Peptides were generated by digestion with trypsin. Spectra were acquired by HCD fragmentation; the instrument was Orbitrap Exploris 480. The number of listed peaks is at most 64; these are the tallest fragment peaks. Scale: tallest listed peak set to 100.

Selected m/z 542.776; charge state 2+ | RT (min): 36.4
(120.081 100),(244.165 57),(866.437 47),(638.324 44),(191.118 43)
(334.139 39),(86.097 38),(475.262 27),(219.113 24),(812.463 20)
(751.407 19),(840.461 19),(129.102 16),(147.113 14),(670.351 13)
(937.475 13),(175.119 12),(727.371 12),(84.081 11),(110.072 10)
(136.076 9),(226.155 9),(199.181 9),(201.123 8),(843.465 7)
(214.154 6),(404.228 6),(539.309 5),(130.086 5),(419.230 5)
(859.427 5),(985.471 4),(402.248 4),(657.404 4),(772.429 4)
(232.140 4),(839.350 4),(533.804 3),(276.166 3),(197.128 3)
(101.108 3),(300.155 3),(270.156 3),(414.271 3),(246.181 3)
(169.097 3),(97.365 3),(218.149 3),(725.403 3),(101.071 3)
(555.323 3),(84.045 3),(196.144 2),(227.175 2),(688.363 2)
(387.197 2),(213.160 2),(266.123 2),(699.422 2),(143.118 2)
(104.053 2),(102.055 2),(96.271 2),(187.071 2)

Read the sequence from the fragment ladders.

A precursor at m/z 542.776 with charge 2+ means a neutral mass of 1083.537 Da.

y ions: C-terminus first, starting mass water plus a proton (19.018):
y1 175.119: +156.101 = R
y2 276.166: +101.047 = T
y3 404.228: +128.062 = Q
y4 475.262: +71.034 = A
y5 638.324: +163.062 = Y
y6 751.407: +113.083 = L/I
y7 866.437: +115.030 = D
y8 937.475: +71.038 = A
MH+ exceeds the last y ion by 147.07, corresponding to F

With a proton (1.007) as the starting point, the b ladder from the N-terminus reads:
b2 219.113: +218.106 = a gap that fits A + F (order open)
b3 334.139: +115.026 = D

The peptide comes out as FADLYAQTR, calculated mass 1083.535 Da. The mass differences alone cannot distinguish L from I.

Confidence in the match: high
Fragment assignments:
* 84.045 = imm(Q-NH3)
* 86.097 = imm(L/I)
* 101.071 = imm(Q)
* 120.081 = imm(F)
* 136.076 = imm(Y)
* 175.119 = y1+
* 187.071 = internal-AD
* 191.118 = a2+
* 219.113 = b2+
* 276.166 = y2+
* 300.155 = internal-ADL
* 334.139 = b3+
* 387.197 = y3-NH3+
* 404.228 = y3+
* 475.262 = y4+
* 638.324 = y5+
* 751.407 = y6+
* 866.437 = y7+
* 937.475 = y8+